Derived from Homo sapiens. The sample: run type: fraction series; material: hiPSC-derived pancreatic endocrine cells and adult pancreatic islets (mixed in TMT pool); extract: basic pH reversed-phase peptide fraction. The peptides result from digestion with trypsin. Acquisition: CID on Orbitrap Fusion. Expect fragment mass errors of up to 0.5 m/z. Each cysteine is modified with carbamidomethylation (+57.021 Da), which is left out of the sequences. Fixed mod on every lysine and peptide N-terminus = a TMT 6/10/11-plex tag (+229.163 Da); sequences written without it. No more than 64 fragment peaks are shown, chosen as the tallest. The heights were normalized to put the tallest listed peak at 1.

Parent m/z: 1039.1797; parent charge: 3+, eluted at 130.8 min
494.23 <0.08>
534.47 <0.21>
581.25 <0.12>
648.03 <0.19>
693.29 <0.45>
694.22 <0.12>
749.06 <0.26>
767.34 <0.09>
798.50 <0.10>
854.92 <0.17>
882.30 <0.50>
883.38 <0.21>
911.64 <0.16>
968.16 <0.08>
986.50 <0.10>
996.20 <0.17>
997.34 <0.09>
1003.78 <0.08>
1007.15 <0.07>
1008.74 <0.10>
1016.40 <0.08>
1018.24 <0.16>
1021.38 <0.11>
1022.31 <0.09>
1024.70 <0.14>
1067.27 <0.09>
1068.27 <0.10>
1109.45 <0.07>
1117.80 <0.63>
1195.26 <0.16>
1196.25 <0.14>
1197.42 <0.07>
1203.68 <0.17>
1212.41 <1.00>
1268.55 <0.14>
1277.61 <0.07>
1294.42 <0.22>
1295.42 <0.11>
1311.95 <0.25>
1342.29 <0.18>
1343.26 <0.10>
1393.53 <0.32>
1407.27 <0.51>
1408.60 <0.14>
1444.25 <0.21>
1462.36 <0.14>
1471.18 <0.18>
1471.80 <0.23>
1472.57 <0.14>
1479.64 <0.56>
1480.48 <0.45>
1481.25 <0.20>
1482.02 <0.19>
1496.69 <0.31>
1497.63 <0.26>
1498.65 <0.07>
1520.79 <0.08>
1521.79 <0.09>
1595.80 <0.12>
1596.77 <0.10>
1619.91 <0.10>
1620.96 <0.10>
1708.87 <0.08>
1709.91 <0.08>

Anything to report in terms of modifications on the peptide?
No, none.

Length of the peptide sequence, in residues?
Residue count: 22.

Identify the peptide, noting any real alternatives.
TYSWDNAQVILVGNKCDMEEER [99%]

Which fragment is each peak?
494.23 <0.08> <b2>
534.47 <0.21> <?>
581.25 <0.12> <b3>
648.03 <0.19> <?>
693.29 <0.45> <y5>
694.22 <0.12> <y5 13C>
749.06 <0.26> <?>
767.34 <0.09> <b4>
798.50 <0.10> <y11(2+)>
854.92 <0.17> <y12(2+)>
882.30 <0.50> <b5>
883.38 <0.21> <b5 13C>
911.64 <0.16> <y13(2+)>
968.16 <0.08> <y7>
986.50 <0.10> <?>
996.20 <0.17> <b6>
997.34 <0.09> <b6 13C>
1003.78 <0.08> <?>
1007.15 <0.07> <?>
1008.74 <0.10> <?>
1016.40 <0.08> <?>
1018.24 <0.16> <?>
1021.38 <0.11> <?>
1022.31 <0.09> <?>
1024.70 <0.14> <y15(2+)>
1067.27 <0.09> <b7>
1068.27 <0.10> <?>
1109.45 <0.07> <y17-NH3(2+)>
1117.80 <0.63> <y17(2+)>
1195.26 <0.16> <b8>
1196.25 <0.14> <b8 13C>
1197.42 <0.07> <?>
1203.68 <0.17> <?>
1212.41 <1.00> <b17(2+)>
1268.55 <0.14> <b18-H2O(2+) or y19(2+)>
1277.61 <0.07> <?>
1294.42 <0.22> <b9>
1295.42 <0.11> <b9 13C>
1311.95 <0.25> <y20(2+)>
1342.29 <0.18> <b19(2+)>
1343.26 <0.10> <?>
1393.53 <0.32> <y21(2+)>
1407.27 <0.51> <?>
1408.60 <0.14> <?>
1444.25 <0.21> <?>
1462.36 <0.14> <?>
1471.18 <0.18> <b21(2+)>
1471.80 <0.23> <?>
1472.57 <0.14> <?>
1479.64 <0.56> <?>
1480.48 <0.45> <?>
1481.25 <0.20> <?>
1482.02 <0.19> <?>
1496.69 <0.31> <y10>
1497.63 <0.26> <y10 13C>
1498.65 <0.07> <?>
1520.79 <0.08> <b11>
1521.79 <0.09> <b11 13C>
1595.80 <0.12> <?>
1596.77 <0.10> <?>
1619.91 <0.10> <b12>
1620.96 <0.10> <b12 13C>
1708.87 <0.08> <y12>
1709.91 <0.08> <y12 13C>

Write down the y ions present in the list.
y5, y7, y10, y11, y12, y13, y15, y17, y20 and y21.

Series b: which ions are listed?
b2, b3, b4, b5, b6, b7, b8, b9, b11, b12, b17, b19 and b21.